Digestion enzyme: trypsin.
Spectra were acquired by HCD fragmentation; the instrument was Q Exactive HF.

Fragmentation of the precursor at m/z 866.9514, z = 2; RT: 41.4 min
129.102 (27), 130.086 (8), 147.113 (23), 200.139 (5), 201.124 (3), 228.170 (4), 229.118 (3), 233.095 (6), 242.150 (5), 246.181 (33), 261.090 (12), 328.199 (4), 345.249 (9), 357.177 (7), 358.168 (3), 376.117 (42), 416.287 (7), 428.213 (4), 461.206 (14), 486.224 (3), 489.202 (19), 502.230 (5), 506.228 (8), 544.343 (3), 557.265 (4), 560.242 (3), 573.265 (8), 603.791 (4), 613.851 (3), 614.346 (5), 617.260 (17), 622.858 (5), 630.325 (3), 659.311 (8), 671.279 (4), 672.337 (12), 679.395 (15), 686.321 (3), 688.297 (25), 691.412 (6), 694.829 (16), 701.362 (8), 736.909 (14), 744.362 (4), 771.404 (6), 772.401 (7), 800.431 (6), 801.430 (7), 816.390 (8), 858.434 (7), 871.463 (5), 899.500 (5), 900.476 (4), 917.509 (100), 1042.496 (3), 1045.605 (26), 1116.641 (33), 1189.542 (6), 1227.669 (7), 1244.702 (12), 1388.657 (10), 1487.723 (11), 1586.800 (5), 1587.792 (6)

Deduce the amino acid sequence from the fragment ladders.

In neutral form, the 2+ precursor at m/z 866.9514 has a mass of 1731.888 Da.

The y series is read from the C-terminus and starts from water plus a proton (19.018):
y1 147.113: +128.095 = K
y2 246.181: +99.068 = V
y3 345.249: +99.068 = V
y4 416.287: +71.038 = A
y5 544.343: +128.056 = Q
y6 691.412: +147.069 = F
y8 917.509: +226.097 = a gap (could be E + P, in either order)
y9 1045.605: +128.096 = K
y10 1116.641: +71.036 = A
y11 1244.702: +128.061 = Q
Final y -> MH+: 488.19 = a gap of unknown composition

The b-ion series, read from the N-terminus, with a start of 1.007 (one proton):
b2 261.090: +260.083 = a gap (could be E + M, in either order)
b3 376.117: +115.027 = D
b4 489.202: +113.085 = L/I
b5 617.260: +128.058 = Q
b6 688.297: +71.037 = A
b7 816.390: +128.093 = K
b9 1042.496: +226.106 = a gap (could be E + P, in either order)
b? 1388.657: +346.161 = a gap of unknown composition
b? 1487.723: +99.066 = V
b? 1586.800: +99.077 = V
Last b ion to MH+ minus water: 128.08 = K

Putting the steps together: [gap 260.083]DLQAK[gap 226.106]FQAVVK. This is not a full sequence. I and L are not distinguished.

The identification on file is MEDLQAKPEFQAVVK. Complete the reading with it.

- ME: calculated 260.083, observed 260.083
- PE: calculated 226.095, observed 226.106
The whole peptide comes to 1731.887 Da, against 1731.888 measured.

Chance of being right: 0.99
Fragment matches: y1 = 147.11, y2 = 246.18, y3 = 345.25, y4 = 416.29, y5 = 544.34, y6 = 691.41, y8 = 917.51, y9 = 1045.61, y10 = 1116.64, y11 = 1244.70, y11 2+ = 622.86, y12 2+ = 679.40, y13 2+ = 736.91, y14 2+ = 801.43, b2 = 261.09, b3 = 376.12, b4 = 489.20, b5 = 617.26, b6 = 688.30, b7 = 816.39, b9 = 1042.50, b11 2+ = 659.31, b12 = 1388.66, b12 2+ = 694.83, b13 = 1487.72, b13 2+ = 744.36, b14 = 1586.80, y1-H2O = 129.10, y1-NH3 = 130.09, y2-H2O = 228.17, y8-H2O = 899.50, y8-NH3 = 900.48, y11-NH3 = 1227.67, y11-H2O 2+ = 613.85, y11-NH3 2+ = 614.35, b12-NH3 2+ = 686.32, a2 = 233.10, a4 = 461.21, precursor-NH3 2+ = 858.43, internal AK = 200.14, internal DL-CO = 201.12, internal DL = 229.12, internal LQ = 242.15, internal QAK = 328.20, internal DLQ = 357.18, internal DLQA = 428.21, internal PEFQ = 502.23, internal PEFQA = 573.27, internal PEFQAV = 672.34, b14 isotope = 1587.79